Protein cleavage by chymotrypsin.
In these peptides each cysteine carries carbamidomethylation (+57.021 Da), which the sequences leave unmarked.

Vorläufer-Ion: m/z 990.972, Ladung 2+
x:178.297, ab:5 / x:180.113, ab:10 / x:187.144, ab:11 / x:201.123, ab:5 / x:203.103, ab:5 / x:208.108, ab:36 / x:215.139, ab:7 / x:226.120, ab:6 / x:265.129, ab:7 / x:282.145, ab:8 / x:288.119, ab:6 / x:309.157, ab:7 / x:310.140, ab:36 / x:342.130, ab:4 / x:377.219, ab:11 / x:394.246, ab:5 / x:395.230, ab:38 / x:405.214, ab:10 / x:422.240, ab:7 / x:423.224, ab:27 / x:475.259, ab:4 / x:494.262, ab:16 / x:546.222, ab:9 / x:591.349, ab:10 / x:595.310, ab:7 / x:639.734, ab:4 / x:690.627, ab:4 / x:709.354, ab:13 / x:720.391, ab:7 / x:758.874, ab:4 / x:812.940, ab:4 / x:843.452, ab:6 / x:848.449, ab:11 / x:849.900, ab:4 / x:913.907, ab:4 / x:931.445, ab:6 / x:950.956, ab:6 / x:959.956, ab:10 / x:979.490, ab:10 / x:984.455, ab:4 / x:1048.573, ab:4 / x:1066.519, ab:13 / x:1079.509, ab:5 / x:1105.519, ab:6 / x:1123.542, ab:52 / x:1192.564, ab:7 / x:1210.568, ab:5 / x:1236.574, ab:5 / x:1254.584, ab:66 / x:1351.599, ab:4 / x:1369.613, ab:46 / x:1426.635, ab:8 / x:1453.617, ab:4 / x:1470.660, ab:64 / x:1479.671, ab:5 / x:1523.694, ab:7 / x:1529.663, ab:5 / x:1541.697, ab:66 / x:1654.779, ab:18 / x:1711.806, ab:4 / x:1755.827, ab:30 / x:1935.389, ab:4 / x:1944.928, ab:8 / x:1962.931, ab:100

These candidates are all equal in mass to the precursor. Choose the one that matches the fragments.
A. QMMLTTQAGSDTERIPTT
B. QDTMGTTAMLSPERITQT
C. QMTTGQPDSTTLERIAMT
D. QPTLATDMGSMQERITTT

D - QPTLATDMGSMQERITTT.

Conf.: 99%
Fragment annotation:
int(TL-CO) 187.14
y2-H2O 203.10
b2-H2O 208.11
int(TL) 215.14
b2 226.12
int(ATD) 288.12
b3-H2O 309.16
b3-NH3 310.14
b4-H2O 422.24
b4-NH3 423.22
b5-NH3 494.26
y5 591.35
b6-NH3 595.31
b7-H2O 709.35
y6 720.39
y7 848.45
b17²⁺ 931.45
y8 979.49
b10-H2O 984.46
y9 1066.52
y10 1123.54
y11-H2O 1236.57
y11 1254.58
y12-H2O 1351.60
y12 1369.61
y13 1470.66
y14-H2O 1523.69
b14-NH3 1529.66
y14 1541.70
y15 1654.78
y16 1755.83